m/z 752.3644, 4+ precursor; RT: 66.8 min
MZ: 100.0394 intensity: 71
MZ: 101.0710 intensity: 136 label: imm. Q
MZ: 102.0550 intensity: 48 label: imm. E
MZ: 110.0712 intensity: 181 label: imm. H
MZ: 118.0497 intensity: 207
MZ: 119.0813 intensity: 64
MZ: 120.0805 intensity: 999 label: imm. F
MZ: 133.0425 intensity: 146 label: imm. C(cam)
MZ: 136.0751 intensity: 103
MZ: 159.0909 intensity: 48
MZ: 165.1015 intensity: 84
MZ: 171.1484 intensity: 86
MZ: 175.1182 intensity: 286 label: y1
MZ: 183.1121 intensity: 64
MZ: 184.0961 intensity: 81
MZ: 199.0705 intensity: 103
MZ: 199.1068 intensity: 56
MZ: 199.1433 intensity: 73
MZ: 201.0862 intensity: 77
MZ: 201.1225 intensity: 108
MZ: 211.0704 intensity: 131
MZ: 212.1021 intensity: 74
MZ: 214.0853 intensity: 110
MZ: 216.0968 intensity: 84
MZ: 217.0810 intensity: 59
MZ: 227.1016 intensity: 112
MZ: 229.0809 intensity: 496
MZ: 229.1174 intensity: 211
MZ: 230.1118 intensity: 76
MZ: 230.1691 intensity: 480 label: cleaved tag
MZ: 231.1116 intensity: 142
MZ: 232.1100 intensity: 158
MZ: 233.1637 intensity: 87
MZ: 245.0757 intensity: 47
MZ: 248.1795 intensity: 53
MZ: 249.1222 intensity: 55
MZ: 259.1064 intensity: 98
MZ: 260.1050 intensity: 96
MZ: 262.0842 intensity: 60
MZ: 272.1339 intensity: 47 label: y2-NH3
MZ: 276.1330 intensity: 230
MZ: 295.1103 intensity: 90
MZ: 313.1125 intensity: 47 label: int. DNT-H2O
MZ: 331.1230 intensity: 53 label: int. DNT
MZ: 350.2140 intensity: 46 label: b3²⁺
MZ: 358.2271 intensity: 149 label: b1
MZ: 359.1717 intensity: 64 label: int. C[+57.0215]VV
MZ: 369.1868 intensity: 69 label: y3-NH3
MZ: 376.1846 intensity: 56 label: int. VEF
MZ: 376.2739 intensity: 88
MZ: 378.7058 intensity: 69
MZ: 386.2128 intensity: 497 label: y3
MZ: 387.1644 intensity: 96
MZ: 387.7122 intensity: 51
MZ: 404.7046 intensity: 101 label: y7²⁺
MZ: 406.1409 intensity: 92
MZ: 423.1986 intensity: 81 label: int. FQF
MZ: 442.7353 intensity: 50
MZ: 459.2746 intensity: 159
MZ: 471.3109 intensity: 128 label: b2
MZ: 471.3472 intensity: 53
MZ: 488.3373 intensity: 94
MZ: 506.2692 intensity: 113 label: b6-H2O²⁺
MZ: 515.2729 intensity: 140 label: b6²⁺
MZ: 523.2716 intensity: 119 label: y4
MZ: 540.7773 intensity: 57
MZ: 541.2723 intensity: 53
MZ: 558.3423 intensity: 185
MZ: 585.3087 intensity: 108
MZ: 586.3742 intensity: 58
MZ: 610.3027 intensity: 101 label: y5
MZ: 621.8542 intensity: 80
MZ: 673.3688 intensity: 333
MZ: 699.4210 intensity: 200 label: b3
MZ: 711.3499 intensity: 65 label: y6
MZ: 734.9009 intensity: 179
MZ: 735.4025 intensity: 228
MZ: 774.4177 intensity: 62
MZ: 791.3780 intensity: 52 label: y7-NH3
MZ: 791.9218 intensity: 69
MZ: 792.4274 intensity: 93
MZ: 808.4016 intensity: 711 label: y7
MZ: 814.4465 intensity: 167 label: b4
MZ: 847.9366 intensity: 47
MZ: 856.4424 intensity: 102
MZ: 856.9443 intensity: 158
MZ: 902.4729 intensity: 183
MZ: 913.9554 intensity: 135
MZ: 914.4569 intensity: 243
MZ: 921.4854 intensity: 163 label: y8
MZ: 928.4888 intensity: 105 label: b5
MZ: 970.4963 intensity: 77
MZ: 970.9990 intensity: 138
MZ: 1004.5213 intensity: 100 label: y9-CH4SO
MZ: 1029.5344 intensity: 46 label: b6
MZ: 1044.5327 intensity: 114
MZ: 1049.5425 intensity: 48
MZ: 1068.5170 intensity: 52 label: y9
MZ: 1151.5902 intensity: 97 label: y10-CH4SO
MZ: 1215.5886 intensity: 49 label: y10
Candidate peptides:
* [+229.1629]-QLK[+100.0160]DNTC[+57.0215]VVEFQFM[+15.9949]LPTSHPNR (90%)
PTMs: a TMT 6/10/11-plex tag on the N-terminus, succinylation on K3, carbamidomethylation on C7 and oxidation on M14 | Precursor mass error: -9.7 ppm | Matched intensity: 45% | Bond coverage: 15 of 21 | Organism: Mus musculus | Neutral mass: 3005.428 Da | Order taken from the database: C7-Q12, P20-N21

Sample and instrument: The analysed material came from Mus musculus. Experimental condition: material: CD4+ T cell blasts; extract: streptavidin affinity purification; mixed: p110δ-AviTag vs control pull-down, unstimulated vs TCR-stimulated. The enzyme used for digestion was trypsin. Tandem mass spectra were obtained on Q Exactive Plus by means of HCD fragmentation.